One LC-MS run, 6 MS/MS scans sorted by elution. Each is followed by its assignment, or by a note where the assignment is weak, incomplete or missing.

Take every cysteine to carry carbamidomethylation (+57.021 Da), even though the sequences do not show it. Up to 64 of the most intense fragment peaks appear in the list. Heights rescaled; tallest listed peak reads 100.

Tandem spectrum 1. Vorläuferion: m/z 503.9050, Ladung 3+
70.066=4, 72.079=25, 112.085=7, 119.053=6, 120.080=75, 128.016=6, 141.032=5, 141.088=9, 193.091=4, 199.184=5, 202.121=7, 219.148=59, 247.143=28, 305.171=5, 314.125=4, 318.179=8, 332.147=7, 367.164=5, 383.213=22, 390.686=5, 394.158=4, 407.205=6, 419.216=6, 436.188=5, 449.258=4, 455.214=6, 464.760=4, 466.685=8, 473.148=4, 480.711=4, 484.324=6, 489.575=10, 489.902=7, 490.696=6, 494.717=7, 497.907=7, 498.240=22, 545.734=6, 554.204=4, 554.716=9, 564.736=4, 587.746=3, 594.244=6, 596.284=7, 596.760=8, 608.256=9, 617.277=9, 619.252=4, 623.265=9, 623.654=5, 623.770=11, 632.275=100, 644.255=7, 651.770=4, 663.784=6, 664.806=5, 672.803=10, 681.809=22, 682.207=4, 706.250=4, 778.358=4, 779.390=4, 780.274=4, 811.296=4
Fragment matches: y3 383.213, y4 498.240, y12^2 596.760, y13^2 632.275, y14^2 681.809, b2 247.143, b3 318.179, y12-H2O^2 587.746, y13-H2O^2 623.265, y14-H2O^2 672.803, b13-H2O^2 623.770, a2 219.148, immonium V 72.079, immonium R-NH3 112.085, immonium F 120.080
Suggested sequence: FVAGESAAGALDHAR, carrying a potassium ion in place of a proton (+37.956 Da) at an undetermined site
Confidence: less likely
Runners-up: none

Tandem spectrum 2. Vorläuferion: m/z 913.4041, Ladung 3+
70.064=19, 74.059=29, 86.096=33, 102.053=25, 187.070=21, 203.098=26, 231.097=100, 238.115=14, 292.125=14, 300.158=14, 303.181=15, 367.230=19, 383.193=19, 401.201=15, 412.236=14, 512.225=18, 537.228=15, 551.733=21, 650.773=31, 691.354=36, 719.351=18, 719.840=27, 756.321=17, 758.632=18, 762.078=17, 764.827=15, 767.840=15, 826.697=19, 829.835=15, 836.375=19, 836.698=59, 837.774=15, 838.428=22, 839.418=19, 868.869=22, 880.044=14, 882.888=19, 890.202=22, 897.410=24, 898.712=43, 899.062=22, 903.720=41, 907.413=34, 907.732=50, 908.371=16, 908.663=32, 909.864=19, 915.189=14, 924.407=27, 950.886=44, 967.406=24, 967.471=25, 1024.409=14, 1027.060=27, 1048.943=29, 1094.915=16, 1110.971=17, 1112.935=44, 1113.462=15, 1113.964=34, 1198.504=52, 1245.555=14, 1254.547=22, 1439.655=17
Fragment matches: y2 303.181, y5 691.354, y6 838.428, y7 967.471, y12^2 719.840, y21^2 1254.547, b2 231.097, b4 401.201, y21-H2O^2 1245.555, b4-H2O 383.193, a1 74.059, p-H2O^3 907.413, p-NH3^3 907.732, internal ELG 300.158, immonium P 70.064, immonium L/I 86.096
Suggested sequence: TELGIEYQEAQPSASEEFPQYQR with a calcium ion in place of two protons (+37.947 Da); the site is not settled
Confidence: about even
Runners-up: none

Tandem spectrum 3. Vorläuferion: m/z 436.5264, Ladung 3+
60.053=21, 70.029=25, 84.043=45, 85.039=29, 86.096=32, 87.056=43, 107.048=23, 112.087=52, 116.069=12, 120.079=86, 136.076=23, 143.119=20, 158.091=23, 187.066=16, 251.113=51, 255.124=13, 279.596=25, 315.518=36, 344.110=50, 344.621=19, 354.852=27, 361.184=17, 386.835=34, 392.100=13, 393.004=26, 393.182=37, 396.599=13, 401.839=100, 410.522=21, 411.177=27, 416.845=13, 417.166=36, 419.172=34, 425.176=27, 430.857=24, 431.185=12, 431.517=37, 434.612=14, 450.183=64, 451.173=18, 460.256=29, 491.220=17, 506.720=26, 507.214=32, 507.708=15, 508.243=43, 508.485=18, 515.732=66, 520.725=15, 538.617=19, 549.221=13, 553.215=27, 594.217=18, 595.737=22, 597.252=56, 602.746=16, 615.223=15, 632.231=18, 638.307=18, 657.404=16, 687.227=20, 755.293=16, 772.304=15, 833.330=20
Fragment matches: y3 361.184, y4 508.243, y8^2 515.732, y9^2 597.252, b5 687.227, y1-NH3 158.091, y4-NH3 491.220, y7-H2O^2 450.183, y8-H2O^2 506.720, y8-NH3^2 507.214, a1 87.056, immonium E-H2O 84.043, immonium L/I 86.096, immonium R-NH3 112.087, immonium F 120.079, immonium Y 136.076
Suggested sequence: NYLEELFGER plus a calcium ion in place of two protons (+37.947 Da), site not determined
Confidence: highly likely
Runners-up: none
Protein's organism: Haloferax mediterranei

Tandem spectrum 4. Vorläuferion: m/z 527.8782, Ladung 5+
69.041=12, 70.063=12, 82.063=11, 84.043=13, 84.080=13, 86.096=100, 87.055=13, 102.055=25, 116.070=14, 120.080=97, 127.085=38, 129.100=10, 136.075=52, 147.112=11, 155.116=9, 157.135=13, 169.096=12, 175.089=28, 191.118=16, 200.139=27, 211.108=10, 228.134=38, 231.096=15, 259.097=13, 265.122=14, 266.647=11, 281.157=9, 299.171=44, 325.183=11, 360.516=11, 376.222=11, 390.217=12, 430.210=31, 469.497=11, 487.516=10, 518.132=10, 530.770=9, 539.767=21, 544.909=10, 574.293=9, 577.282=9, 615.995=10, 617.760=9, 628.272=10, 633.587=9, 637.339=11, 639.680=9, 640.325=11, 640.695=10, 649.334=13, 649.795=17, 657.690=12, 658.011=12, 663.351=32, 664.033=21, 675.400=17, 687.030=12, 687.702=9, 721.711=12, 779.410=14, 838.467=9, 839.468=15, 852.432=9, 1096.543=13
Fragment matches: y1 147.112, y6 675.400, y7 838.467, y9 1096.543, y16^3 615.995, y17^3 639.680, y18^3 663.351, y19^3 687.030, b2 228.134, b3 299.171, b4 430.210, b5 577.282, y9-H2O^2 539.767, b2-NH3 211.108, b3-H2O 281.157, a1 87.055, a2 200.139, internal TE 231.096, immonium K-NH3 84.080, immonium L/I 86.096, immonium E 102.055, immonium F 120.080, immonium Y 136.075
Suggested sequence: NLAMFAAAVHSK(carb)AAIEEYGTELKK
Confidence: less likely
Runners-up: none

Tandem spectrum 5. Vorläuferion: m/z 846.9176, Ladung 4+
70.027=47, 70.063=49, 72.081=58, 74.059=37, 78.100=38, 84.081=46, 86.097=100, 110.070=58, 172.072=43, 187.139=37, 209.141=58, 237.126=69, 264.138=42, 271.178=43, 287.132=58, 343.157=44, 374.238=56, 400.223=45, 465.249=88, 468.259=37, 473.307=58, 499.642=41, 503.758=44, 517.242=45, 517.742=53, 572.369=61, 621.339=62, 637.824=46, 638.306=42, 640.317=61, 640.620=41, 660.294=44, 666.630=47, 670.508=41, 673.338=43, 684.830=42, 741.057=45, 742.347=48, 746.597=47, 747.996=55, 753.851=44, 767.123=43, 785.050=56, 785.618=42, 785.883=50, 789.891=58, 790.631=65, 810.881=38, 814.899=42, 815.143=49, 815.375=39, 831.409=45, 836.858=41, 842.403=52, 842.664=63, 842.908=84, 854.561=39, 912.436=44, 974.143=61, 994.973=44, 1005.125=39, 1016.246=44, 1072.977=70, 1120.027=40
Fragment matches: y1^2 74.059, y3 374.238, y4 473.307, y5 572.369, y11^2 621.339, y20^2 1120.027, y26^3 974.143, b4 465.249, b6 742.347, b9^2 517.242, b11^2 637.824, b12^2 673.338, y14-H2O^2 789.891, p-H2O^4 842.403, p-NH3^4 842.664, immonium P 70.063, immonium V 72.081, immonium K-NH3 84.081, immonium L/I 86.097, immonium H 110.070, b9^2 13C 517.742, p-NH3^4 13C 842.908
Suggested sequence: IDVHYNPGHIQAIQAMSTEPTGDWLVVLNK with a calcium ion in place of two protons (+37.947 Da) (unlocalised)
Confidence: about even
Runners-up: none

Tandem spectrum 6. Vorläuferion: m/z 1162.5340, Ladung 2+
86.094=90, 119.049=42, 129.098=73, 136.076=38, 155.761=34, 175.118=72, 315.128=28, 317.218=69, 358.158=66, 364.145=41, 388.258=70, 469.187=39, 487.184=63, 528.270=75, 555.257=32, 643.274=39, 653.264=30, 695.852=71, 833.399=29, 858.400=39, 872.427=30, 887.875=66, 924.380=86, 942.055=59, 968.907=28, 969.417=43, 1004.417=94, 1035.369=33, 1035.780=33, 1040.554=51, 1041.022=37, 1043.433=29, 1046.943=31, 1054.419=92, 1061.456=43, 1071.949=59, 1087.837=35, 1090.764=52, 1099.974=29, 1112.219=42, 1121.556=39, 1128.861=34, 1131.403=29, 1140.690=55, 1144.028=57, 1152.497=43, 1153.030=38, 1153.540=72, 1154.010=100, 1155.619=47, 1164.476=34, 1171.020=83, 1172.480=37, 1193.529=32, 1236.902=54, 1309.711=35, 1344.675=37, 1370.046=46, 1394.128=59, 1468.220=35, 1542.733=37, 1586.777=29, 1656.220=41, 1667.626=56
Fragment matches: no ion series assigned
Suggested sequence: unidentified

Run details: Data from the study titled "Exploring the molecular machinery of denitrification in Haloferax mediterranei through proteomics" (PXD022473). Species: Haloferax mediterranei ATCC 33500. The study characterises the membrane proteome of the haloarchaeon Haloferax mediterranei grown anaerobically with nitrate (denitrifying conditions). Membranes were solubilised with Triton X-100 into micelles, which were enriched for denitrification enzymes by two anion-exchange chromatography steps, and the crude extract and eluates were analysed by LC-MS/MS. Sample conditions: strain: R-4 (ATCC 33500); material: membrane fraction (detergent micelles); genotype: wild type; treatment: anaerobic with 50 mM nitrate (denitrifying); time: 6 days anaerobic incubation; medium: 20% salt water with 0.5% yeast extract; extract: Triton X-100 solubilised membrane proteins; method: reversed-phase peptide LC, positive ESI QTOF, Auto MS/MS. Digestion protease: trypsin. Fragment ions were generated by CID.